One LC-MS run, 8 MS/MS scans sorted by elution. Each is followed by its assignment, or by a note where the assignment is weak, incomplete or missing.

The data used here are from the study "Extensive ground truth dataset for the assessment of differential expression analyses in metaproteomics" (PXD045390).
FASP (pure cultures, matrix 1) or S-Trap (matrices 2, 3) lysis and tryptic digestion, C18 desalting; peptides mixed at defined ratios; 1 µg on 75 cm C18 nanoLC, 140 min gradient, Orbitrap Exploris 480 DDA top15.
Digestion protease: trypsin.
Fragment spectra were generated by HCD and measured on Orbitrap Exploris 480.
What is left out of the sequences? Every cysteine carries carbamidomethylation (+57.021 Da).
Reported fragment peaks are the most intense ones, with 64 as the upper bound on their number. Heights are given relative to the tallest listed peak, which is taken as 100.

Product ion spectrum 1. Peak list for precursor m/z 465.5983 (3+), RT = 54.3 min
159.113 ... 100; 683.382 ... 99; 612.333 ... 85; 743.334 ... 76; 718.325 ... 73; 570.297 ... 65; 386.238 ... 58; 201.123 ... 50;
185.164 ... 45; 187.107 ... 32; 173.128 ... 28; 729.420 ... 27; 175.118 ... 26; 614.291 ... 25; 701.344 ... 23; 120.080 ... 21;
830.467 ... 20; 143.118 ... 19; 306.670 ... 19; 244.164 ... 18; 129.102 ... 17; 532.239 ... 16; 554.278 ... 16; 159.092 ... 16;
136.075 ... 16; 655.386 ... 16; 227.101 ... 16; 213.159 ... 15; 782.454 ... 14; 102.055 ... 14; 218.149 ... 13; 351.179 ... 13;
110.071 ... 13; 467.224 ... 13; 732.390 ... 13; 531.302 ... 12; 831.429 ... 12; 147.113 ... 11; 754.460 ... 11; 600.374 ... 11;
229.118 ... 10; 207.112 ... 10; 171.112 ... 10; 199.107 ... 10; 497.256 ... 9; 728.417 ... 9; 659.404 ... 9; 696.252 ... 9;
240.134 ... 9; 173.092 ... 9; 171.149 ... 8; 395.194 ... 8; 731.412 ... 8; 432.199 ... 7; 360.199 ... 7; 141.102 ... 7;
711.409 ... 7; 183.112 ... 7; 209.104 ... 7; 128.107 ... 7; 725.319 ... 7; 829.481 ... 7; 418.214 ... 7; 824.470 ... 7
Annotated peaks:
mz,ion
683.382,b6+
612.333,y6+
570.297,b5+
386.238,y4+
201.123,y2-NH3+
306.670,y6++
129.102,y1-H2O+
655.386,a6+
782.454,b7+
102.055,imm E
218.149,y2+
147.113,y1+
754.460,a7+
240.134,PAA internal
395.194,PEPA internal
Likeliest peptide: RLNGELVPEPAAK picked at isotope +1 (very strong, 99%)
Mods: none
Theoretical neutral mass: 1392.7725 Da

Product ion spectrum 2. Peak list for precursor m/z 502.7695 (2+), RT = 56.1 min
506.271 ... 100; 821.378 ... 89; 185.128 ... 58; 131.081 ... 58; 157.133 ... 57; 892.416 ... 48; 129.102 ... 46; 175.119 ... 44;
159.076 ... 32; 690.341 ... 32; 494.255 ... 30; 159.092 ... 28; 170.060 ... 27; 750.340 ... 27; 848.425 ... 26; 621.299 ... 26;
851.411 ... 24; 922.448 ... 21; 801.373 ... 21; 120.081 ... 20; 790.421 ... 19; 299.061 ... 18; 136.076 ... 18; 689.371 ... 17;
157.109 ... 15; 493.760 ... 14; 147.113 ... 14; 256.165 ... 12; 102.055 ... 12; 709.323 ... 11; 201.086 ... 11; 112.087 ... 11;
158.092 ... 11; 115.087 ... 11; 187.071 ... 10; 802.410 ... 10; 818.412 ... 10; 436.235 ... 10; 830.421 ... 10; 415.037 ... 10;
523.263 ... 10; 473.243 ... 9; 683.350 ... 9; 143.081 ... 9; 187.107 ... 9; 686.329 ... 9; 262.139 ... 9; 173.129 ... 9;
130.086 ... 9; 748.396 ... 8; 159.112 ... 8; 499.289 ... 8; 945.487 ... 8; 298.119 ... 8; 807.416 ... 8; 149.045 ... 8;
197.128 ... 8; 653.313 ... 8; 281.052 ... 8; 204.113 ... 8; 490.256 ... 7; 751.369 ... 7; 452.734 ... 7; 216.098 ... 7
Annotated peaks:
mz,ion
506.271,y4+
175.119,y1+
494.255,prec-NH3++
848.425,y7+
621.299,y5+
157.109,y1-H2O+
493.760,prec-H2O++
112.087,imm R-NH3
158.092,y1-NH3+
830.421,b7+
Likeliest peptide: RINDIAM[Oxidation]R (very weak, 30%); alternatively VPNGFISGGR picked at isotope +1 (very weak, 25%)
Another sequence also explains some of the peaks.

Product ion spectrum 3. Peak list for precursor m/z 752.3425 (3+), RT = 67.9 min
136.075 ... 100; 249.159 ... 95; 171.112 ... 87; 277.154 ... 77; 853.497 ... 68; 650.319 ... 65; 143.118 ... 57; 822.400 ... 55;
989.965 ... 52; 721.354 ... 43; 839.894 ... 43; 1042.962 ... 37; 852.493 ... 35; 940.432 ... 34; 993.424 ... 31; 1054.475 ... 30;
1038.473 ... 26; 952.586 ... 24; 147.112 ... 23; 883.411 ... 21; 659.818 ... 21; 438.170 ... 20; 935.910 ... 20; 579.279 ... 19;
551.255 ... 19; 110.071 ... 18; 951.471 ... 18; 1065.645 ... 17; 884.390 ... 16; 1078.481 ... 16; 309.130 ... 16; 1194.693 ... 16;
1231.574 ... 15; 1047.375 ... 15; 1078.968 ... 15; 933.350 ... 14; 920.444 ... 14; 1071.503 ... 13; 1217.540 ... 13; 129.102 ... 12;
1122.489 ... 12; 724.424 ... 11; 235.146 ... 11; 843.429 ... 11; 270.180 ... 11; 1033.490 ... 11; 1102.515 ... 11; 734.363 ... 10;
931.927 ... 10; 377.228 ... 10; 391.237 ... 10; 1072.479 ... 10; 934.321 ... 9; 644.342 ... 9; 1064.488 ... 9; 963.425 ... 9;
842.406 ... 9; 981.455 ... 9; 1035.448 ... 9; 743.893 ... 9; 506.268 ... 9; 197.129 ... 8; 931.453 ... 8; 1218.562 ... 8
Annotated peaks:
mz,ion
136.075,imm Y
171.112,b2+
650.319,y6+
143.118,a2+
822.400,y8+
721.354,y7+
1042.962,y19++
993.424,y18++
1054.475,b10+
1038.473,y10+
147.112,y1+
935.910,y17++
579.279,y5+
1078.481,y20++
1217.540,b11+
129.102,y1-H2O+
270.180,b3+
842.406,b8+
Likeliest peptide: VAVN[Deamidated]GERDPDYSETAASDVMK (very strong, 99%)
Mods: deamidation on N4
Theoretical neutral mass: 2254.0060 Da

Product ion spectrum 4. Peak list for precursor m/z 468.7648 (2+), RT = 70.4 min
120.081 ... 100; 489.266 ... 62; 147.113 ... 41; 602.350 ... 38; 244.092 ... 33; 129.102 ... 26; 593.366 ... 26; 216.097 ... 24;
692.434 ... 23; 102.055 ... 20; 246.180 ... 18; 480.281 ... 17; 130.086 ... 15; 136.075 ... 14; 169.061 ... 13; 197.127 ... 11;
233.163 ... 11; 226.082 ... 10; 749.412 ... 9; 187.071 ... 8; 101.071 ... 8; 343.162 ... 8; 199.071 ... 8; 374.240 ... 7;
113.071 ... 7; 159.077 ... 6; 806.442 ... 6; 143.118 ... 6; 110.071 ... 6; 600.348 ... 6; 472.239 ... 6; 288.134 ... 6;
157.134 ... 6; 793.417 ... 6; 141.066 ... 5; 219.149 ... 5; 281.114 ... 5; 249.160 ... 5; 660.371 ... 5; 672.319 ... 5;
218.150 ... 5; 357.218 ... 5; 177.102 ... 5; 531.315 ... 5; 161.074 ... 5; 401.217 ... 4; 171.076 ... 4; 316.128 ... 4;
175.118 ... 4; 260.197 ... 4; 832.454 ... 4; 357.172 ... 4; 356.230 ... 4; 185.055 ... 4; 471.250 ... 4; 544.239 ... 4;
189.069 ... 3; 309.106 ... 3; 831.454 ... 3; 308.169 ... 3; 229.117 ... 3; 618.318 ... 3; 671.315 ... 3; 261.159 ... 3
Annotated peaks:
mz,ion
120.081,imm F
147.113,y1+
244.092,b2+
129.102,y1-H2O+
593.366,y5+
216.097,a2+
692.434,y6+
102.055,imm E
246.180,y2+
480.281,y4+
130.086,y1-NH3+
226.082,b2-H2O+
343.162,b3+
229.117,EV internal
Likeliest peptide: NEVISFVK picked at isotope +1 (very strong, 98%)
Mods: none
Theoretical neutral mass: 934.5124 Da

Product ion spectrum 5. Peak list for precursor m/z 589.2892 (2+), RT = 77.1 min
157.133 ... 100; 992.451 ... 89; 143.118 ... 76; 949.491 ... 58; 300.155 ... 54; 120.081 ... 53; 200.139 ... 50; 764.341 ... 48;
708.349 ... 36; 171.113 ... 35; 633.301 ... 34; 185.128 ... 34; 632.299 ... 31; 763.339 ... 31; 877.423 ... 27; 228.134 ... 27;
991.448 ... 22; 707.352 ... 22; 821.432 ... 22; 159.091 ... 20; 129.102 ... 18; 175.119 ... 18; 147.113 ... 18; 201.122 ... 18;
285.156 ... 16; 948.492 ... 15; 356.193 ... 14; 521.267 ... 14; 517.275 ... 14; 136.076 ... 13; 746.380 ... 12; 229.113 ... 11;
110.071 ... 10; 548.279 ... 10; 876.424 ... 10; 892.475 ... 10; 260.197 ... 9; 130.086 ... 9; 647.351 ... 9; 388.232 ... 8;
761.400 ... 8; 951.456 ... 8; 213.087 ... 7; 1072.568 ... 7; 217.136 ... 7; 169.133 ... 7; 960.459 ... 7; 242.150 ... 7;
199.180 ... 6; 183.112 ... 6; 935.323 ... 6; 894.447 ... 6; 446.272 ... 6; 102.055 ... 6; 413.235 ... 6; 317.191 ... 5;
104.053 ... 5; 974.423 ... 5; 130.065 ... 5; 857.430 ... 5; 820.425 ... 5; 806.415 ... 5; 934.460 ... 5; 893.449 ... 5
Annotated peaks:
mz,ion
157.133,a2+
992.451,y9+ 13C
300.155,b3+
764.341,y7+ 13C
633.301,y6+ 13C
185.128,b2+
632.299,y6+
763.339,y7+
877.423,y8+ 13C
991.448,y9+
175.119,y1+
517.275,y5+
876.424,y8+
388.232,y4+
102.055,imm E
413.235,b4+
317.191,y3+
104.053,imm M
974.423,y9-NH3+
Likeliest peptide: AIDLMDEAAAR picked at isotope +2 (very strong, 99%)
Mods: none
Theoretical neutral mass: 1174.5652 Da

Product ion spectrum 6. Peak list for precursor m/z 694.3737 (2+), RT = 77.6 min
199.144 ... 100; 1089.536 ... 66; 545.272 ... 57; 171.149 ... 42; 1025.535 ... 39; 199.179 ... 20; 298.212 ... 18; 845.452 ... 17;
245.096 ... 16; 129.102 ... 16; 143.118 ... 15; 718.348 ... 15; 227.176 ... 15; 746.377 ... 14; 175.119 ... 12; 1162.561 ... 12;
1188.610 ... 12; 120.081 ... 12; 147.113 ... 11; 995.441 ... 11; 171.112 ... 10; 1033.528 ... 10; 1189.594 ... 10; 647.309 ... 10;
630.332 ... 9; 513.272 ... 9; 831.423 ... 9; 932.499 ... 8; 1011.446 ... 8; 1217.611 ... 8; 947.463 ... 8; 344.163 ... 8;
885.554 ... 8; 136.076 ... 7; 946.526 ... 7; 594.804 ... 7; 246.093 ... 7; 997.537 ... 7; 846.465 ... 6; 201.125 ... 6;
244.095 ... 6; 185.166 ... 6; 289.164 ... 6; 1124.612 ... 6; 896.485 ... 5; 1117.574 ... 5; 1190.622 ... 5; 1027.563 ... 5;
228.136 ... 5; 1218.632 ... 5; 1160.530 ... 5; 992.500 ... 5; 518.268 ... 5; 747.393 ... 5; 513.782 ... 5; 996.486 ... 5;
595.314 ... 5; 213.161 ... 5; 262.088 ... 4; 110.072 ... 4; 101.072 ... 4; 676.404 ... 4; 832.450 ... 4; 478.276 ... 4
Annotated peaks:
mz,ion
199.144,b2+
171.149,a2+
129.102,y1-H2O+
1188.610,y12+
147.113,y1+
594.804,y12++
244.095,AGD internal
1124.612,y12-CH4SO+
1117.574,y11+
228.136,VAG internal
478.276,y4+
Likeliest peptide: VVAGDGPEALALM[Oxidation]K picked at isotope +1 (very weak, 30%)

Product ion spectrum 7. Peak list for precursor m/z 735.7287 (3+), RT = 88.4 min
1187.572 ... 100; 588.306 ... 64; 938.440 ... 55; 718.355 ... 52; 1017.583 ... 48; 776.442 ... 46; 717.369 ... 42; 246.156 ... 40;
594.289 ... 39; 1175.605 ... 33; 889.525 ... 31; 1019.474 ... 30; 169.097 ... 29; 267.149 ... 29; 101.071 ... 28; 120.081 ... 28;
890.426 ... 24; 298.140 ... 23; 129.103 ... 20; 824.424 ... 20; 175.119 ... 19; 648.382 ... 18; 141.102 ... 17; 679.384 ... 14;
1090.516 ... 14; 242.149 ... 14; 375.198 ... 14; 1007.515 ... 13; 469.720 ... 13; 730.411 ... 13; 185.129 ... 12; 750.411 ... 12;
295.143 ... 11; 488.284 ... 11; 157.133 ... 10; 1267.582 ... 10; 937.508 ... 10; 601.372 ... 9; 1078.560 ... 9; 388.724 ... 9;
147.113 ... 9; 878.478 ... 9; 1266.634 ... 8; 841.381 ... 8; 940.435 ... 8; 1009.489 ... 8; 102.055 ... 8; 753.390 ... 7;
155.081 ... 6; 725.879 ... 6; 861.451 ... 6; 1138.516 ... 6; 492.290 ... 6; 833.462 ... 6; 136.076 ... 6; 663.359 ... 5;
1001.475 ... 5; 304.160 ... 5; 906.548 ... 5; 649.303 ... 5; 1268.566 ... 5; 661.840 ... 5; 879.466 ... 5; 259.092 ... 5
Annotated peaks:
mz,ion
1187.572,y10+
1017.583,b10+
776.442,b8+
594.289,y10++
889.525,b9+
1019.474,y8+
101.071,imm Q
298.140,PAE internal
175.119,y1+
648.382,b7+
1090.516,y9+
242.149,AVA internal
375.198,y3+
730.411,y6+
185.129,b2+
488.284,y4+
157.133,a2+
601.372,y5+
388.724,b8++
102.055,imm E
492.290,b5+
1001.475,y8-H2O+
304.160,y2+
Likeliest peptide: LAVAHGVQLQPAECELLAER picked at isotope +1 (strong, 90%)
Mods: only the fixed ones
Theoretical neutral mass: 2203.1419 Da

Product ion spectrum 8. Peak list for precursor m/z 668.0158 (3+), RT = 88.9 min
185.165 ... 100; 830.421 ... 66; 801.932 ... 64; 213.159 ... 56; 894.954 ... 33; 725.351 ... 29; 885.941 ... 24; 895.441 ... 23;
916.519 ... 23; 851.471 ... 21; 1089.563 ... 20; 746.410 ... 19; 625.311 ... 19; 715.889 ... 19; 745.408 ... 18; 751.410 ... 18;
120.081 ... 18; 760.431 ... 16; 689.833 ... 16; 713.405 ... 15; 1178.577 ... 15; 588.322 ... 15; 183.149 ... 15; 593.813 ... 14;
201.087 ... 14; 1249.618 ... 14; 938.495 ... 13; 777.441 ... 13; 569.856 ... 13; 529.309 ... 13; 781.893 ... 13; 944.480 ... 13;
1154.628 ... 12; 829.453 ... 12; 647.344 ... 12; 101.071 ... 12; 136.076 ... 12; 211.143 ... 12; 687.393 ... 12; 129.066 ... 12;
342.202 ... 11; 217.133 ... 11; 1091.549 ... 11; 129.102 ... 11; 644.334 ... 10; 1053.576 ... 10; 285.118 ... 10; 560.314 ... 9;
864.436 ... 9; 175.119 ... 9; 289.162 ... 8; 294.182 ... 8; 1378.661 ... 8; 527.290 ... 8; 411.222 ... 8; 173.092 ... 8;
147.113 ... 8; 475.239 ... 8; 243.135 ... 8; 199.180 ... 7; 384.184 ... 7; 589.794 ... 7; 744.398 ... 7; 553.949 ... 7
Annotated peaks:
mz,ion
185.165,a2+
830.421,y16++
213.159,b2+
725.351,y14++
885.941,y17-H2O++
625.311,y12++
120.081,imm F
689.833,y13++
1178.577,y11+
183.149,PL-CO internal
201.087,AE internal
1249.618,y12+
529.309,y5+
781.893,y15++
944.480,y9+
829.453,y8+
211.143,PL internal
342.202,b3+
1091.549,y10+
644.334,y6+
175.119,y1+
1378.661,y13+
411.222,EPLA internal
173.092,AE-CO internal
243.135,IE internal
589.794,y11++
553.949,y16+++
Likeliest peptide: VIEPLAEASFDGKDGLSPR picked at isotope +1 (very strong, 99%)
Mods: none
Theoretical neutral mass: 2000.0215 Da